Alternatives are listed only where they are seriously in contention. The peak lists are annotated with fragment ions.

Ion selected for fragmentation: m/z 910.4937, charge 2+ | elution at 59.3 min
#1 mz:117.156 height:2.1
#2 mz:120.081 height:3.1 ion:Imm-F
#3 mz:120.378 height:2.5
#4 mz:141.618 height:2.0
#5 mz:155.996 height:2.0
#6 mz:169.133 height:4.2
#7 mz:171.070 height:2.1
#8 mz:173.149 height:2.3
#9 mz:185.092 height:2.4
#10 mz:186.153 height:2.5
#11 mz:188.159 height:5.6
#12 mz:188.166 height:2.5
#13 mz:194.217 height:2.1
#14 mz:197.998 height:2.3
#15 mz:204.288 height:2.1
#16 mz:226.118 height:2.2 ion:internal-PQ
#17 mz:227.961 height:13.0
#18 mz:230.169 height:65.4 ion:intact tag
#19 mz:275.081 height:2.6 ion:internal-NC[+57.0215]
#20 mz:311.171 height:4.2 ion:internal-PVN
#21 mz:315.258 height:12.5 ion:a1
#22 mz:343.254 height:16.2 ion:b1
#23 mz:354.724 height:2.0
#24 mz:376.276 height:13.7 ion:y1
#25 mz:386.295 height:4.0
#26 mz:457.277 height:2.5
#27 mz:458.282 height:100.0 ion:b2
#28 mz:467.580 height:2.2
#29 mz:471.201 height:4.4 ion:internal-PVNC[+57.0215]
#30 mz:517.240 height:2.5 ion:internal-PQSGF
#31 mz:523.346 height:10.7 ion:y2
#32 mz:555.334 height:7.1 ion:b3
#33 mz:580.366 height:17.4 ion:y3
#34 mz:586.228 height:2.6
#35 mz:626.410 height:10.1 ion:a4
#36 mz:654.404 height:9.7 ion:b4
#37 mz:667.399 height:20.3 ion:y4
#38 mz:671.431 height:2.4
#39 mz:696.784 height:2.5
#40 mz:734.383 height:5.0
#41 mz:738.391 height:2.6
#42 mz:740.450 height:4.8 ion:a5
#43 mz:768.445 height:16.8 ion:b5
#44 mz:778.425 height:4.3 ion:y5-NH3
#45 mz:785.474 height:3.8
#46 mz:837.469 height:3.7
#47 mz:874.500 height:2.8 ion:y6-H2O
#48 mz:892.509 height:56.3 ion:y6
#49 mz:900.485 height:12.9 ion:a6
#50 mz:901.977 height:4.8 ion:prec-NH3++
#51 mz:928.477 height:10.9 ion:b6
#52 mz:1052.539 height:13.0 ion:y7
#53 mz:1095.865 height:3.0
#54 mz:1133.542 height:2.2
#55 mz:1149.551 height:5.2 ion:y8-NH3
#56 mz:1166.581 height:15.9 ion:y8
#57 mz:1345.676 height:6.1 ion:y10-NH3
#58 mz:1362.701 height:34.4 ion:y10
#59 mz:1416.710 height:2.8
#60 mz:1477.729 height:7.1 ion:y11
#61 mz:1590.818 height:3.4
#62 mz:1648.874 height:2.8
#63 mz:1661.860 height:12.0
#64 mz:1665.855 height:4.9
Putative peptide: [+229.1629]-IDPVNC[+57.0215]PQSGFK[+229.1629]
Confidence: very high, 99%
Mods: a TMT 6/10/11-plex tag on the N-terminus, carbamidomethylation on C6 and a TMT 6/10/11-plex tag on K12 | Molecular formula: C75[13C]8H132N18[15N]2O23S | Error: +1.3 ppm | Intensity explained: 81% | Source protein: RH24988p (anon-EST:ParkEST066, Q9VE40) | Protein positions: 32-43 | Precursor neutral mass: 1818.973 Da

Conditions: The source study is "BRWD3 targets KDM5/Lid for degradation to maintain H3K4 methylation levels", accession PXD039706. The sample under study is from Drosophila melanogaster. The sample: material: embryos; time: 18-24 h after egg laying; extract: anti-HA immunoprecipitation; mixed conditions: BRWD3-HA IP and Oregon-R control IP, 3 replicates each. The sample was digested using trypsin. MS instrument: Orbitrap Fusion | fragmentation: HCD.